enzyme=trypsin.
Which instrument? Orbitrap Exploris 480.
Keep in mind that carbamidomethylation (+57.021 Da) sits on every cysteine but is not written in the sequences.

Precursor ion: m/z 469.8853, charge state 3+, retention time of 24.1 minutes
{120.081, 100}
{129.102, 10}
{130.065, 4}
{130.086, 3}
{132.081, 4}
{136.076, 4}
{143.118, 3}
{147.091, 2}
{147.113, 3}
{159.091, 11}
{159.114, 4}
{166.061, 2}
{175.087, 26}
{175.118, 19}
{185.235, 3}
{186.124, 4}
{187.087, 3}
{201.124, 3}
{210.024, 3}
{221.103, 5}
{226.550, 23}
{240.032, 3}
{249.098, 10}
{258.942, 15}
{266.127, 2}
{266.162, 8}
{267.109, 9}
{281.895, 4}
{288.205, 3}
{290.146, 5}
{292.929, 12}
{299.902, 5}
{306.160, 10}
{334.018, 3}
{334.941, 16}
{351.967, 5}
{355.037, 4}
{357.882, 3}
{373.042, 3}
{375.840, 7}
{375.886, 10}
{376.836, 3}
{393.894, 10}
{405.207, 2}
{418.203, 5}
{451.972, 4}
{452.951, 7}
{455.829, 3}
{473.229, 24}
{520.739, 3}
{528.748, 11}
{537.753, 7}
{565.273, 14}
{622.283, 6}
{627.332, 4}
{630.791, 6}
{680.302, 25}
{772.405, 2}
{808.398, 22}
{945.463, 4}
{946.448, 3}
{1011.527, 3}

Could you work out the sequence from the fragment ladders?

With m/z 469.8853 and charge 3+, the precursor has a neutral mass of 1406.634 Da.

y ions in order from the C-terminus, measured from water plus a proton (19.018):
y1 175.118: +156.100 = R
y2 290.146: +115.028 = D
y3 418.203: +128.057 = Q
y4 565.273: +147.070 = F
y5 680.302: +115.029 = D
y6 808.398: +128.096 = K
y7 945.463: +137.065 = H
Step from the final y ion to the whole peptide (MH+): 462.18 = a gap, not read here

Sequence with mass gaps: <gap 462.18>HKDFQDR.

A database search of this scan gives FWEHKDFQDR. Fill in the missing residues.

FWE accounts for the 462.18 gap (calc. 462.190).
Whole peptide: calculated 1406.637 Da, measured 1406.634.

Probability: 0.99
Peak assignments: Imm-F (120.081); y5 (680.302); y7^2 (473.229); y6 (808.398); y1 (175.118); y4 (565.273); Imm-W (159.091); y8-H2O^2 (528.748); internal-EH-H2O (249.098); a2 (306.160); internal-EH (267.109); internal-HK (266.162); y8^2 (537.753); y9^2 (630.791); y9-NH3^2 (622.283); y2 (290.146); y3 (418.203); y7 (945.463)